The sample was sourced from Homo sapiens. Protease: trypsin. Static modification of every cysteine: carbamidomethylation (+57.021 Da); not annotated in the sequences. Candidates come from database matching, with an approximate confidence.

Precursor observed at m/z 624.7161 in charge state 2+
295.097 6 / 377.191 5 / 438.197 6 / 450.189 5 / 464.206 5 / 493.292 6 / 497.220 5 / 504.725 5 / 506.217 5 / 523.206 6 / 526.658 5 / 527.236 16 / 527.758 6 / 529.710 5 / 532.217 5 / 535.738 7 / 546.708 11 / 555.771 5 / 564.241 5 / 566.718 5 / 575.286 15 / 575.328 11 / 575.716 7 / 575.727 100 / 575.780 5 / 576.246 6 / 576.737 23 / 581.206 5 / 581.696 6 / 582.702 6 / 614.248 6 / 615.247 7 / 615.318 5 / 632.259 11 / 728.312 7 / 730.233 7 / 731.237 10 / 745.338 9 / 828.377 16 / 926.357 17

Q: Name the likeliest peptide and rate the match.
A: SHT[Phospho]LS[Phospho]GGCGGR
Estimated probability: 0.85
Not ruled out: S[Phospho]HTLS[Phospho]GGCGGR 0.15
The site of the modification is ambiguous.

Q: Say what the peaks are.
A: 506.217 y5+ | 730.233 y7+ | 581.206 y10++ | 632.259 y7-H3PO4+ | 745.338 y8-H3PO4+ | 926.357 y9-H3PO4+ | 532.217 y10-H3PO4++ | 575.727 precursor-H3PO4++

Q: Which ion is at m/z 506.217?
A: m/z 506.217 = y5+; the last 5 residues (GCGGR), charge 1+.